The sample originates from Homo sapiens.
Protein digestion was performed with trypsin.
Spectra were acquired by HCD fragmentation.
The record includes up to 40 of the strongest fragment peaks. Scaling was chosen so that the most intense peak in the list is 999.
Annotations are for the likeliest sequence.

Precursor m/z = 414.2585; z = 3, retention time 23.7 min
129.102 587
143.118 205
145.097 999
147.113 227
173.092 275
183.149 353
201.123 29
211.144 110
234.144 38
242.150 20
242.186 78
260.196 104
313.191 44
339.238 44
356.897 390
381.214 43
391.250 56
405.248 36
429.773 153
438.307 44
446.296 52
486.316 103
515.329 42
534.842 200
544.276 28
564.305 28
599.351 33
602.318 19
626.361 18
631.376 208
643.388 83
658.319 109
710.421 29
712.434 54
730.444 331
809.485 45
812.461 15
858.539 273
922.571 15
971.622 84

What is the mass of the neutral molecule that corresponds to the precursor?
(m/z − 1.00728) × 3 = 1239.754 Da.

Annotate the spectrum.
147.113: y(1) +K, 260.196: y(2) +L, 446.296: y(4) +SV, 631.376: y(6) +GQ, 730.444: y(7) +V, 858.539: y(8) +K, 429.773: y(8)^2, 971.622: y(9) +L, 486.316: y(9)^2, 534.842: y(10)^2 +P, 356.897: y(10)^3, 173.092: b(2) +TA, 129.102: y(1)-H2O, 242.186: y(2)-H2O, 712.434: y(7)-H2O, 145.097: a(2), 242.150: a(3), 183.149: internal-PL-CO, 211.144: internal-PL, 339.238: internal-PLK, 438.307: internal-PLKV

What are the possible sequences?
TAPLKVGQSVLK
Match probability: 0.99